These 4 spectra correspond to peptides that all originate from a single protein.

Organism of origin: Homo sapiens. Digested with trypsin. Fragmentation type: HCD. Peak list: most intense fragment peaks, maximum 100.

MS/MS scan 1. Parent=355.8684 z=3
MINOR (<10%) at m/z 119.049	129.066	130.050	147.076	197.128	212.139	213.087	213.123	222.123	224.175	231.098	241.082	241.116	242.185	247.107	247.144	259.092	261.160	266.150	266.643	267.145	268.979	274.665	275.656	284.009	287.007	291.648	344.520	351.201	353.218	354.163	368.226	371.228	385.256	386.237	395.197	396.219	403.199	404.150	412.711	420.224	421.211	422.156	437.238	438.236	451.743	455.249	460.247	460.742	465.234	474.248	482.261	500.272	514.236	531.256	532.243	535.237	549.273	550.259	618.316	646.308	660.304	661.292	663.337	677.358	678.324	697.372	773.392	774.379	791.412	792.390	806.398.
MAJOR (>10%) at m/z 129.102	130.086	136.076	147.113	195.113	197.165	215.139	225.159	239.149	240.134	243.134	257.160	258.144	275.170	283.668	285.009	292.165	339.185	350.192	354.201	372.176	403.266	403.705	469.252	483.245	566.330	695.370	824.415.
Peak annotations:
y1 +K 147.113
y2 +Q 275.170
y3 +K 403.266
y4 +Y 566.330
y4²⁺ 283.668
y5 +E 695.370
y6 +E 824.415
y6²⁺ 412.711
y7²⁺ +L 469.252
b2 +KL 242.185
b3 +E 371.228
b4 +E 500.272
b5 +Y 663.337
b6²⁺ +K 396.219
b7²⁺ +Q 460.247
y1-H2O 129.102
y1-NH3 130.086
y2-H2O 257.160
y2-NH3 258.144
y3-H2O 385.256
y3-NH3 386.237
y5-H2O 677.358
y5-H2O²⁺ 339.185
y6-H2O 806.398
y6-H2O²⁺ 403.705
y7-NH3²⁺ 460.742
b2-H2O 224.175
b2-NH3 225.159
b3-H2O 353.218
b3-NH3 354.201
b4-H2O 482.261
b4-NH3 483.245
b5-NH3 646.308
prec-NH3³⁺ 350.192
int(LE-CO) 215.139
int(EE-CO) 231.098
int(EE-H2O) 241.082
int(LE) 243.134
int(EE) 259.092
int(YK) 292.165
int(LEE-H2O) 354.163
int(LEE) 372.176
int(EYK-H2O) 403.199
int(YKQ) 420.224
int(EYK) 421.211
int(EEY) 422.156
int(LEEY) 535.237
immonium Y 136.076
Putative IDs:
1) KLEEYKQK (99%)

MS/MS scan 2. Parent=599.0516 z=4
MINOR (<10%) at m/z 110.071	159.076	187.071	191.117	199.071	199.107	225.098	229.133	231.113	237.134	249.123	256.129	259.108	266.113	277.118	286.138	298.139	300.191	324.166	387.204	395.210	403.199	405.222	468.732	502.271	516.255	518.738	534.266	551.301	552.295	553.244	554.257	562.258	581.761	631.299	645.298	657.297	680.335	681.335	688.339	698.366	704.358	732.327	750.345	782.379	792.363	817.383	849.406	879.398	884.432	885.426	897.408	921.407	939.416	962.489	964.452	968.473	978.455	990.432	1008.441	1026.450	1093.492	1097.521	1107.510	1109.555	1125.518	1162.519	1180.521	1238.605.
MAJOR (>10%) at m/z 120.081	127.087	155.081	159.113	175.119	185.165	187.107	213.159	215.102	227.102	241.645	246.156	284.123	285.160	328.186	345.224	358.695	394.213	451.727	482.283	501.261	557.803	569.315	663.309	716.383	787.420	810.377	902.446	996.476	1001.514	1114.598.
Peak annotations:
y1 +R 175.119
y2 +A 246.156
y3 +V 345.224
y4 +H 482.283
y4²⁺ 241.645
y5 +S 569.315
y5²⁺ 285.160
y6 +F 716.383
y6²⁺ 358.695
y7 +A 787.420
y7²⁺ 394.213
y8 +D 902.446
y8²⁺ 451.727
y9 +V 1001.514
y9²⁺ 501.261
y10 +L 1114.598
y10²⁺ 557.803
b2 +GP 155.081
b3 +E 284.123
b6 +FTR 688.339
b7 +E 817.383
b8 +F 964.452
b9 +E 1093.492
b10 +S 1180.521
y5-H2O 551.301
y6-H2O 698.366
y8-H2O 884.432
y8-NH3 885.426
b3-H2O 266.113
b10-H2O 1162.519
b10-H2O²⁺ 581.761
b11-H2O²⁺ 631.299
a2 127.087
a3 256.129
int(DA-CO) 159.076
int(SV-CO) 159.113
int(VL-CO) 185.165
int(DA) 187.071
int(SV) 187.107
int(PE-CO) 199.107
int(VL) 213.159
int(VD) 215.102
int(SH) 225.098
int(PE) 227.102
int(FT-H2O) 231.113
int(HV) 237.134
int(FT) 249.123
int(EF-H2O) 259.108
int(EF) 277.118
int(VDA) 286.138
int(SVL) 300.191
int(SHV) 324.166
int(LVD) 328.186
int(FTR) 405.222
int(EFTR) 534.266
int(REFE) 562.258
immonium H 110.071
immonium F 120.081
Putative IDs:
1) GPEFTREFESVLVDAFSHVAR (99%)

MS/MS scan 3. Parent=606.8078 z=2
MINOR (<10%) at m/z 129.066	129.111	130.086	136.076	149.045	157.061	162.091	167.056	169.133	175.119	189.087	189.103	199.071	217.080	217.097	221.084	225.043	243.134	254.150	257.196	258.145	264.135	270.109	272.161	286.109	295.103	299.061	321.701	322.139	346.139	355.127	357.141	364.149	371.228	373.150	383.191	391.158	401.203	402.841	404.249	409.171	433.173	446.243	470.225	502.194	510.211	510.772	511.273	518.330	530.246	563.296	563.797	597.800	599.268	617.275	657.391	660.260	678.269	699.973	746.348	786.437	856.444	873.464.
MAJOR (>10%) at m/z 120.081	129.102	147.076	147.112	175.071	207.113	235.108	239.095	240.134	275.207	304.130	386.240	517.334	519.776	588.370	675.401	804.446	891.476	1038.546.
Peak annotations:
y1 +K 147.112
y2 +K 275.207
y3 +E 404.249
y4 +L 517.334
y5 +A 588.370
y6 +S 675.401
y7 +E 804.446
y8 +S 891.476
y8²⁺ 446.243
y9 +F 1038.546
y9²⁺ 519.776
y10²⁺ +S 563.296
b2 +SS 175.071
b3 +F 322.139
b4 +S 409.171
y1-H2O 129.102
y1-NH3 130.086
y2-H2O 257.196
y3-H2O 386.240
y6-H2O 657.391
y7-H2O 786.437
y8-H2O 873.464
y9-H2O²⁺ 510.772
b2-H2O 157.061
b3-H2O 304.130
b4-H2O 391.158
b7-H2O 678.269
a2 147.076
prec-H2O²⁺ 597.800
int(SE-CO) 189.087
int(SE-H2O) 199.071
int(SF-CO) 207.113
int(SE) 217.080
int(SF-H2O) 217.097
int(SF) 235.108
int(EK-H2O) 240.134
int(LE) 243.134
int(SAL-H2O) 254.150
int(EK) 258.145
int(SAL) 272.161
int(FSE-H2O) 346.139
int(FSE) 364.149
int(LEK) 371.228
int(ESAL) 401.203
immonium F 120.081
Putative IDs:
1) SSFSESALEKK (99%)

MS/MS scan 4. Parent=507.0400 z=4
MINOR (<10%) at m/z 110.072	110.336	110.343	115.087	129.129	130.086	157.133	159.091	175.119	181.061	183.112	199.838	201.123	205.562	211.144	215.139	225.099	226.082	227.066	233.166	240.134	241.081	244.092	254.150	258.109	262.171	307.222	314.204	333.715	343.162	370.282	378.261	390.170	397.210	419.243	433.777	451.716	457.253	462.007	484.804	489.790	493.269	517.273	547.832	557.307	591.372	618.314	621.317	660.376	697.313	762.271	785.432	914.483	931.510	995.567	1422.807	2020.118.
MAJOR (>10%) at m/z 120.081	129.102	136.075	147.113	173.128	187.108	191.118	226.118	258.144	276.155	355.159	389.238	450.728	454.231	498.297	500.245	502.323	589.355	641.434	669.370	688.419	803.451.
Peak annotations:
y1 +K 147.113
y2 +E 276.155
y3 +L 389.238
y4 +L 502.323
y5 +S 589.355
y6 +V 688.419
y7 +D 803.451
y8 +Q 931.510
y1-H2O 129.102
y1-NH3 130.086
y2-H2O 258.144
y7-H2O 785.432
y8-NH3 914.483
y8-H2O²⁺ 457.253
b2-NH3 240.134
b2-H2O²⁺ 120.081
int(VQD) 343.162
int(PQE) 355.159
int(PQEV) 454.231
int(PQEVQD) 697.313
Putative IDs:
1) QKIASLPQEVQDVSLLEK (90%)

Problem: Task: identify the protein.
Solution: Regulation of nuclear pre-mRNA domain-containing protein 1B (RPRD1B, Q9NQG5).

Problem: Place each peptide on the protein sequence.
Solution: SSFSESALEKK (2-12), GPEFTREFESVLVDAFSHVAR (74-94), QKIASLPQEVQDVSLLEK (199-216), KLEEYKQK (275-282).

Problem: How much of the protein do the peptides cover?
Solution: 18% of the sequence (58 out of 326 residues).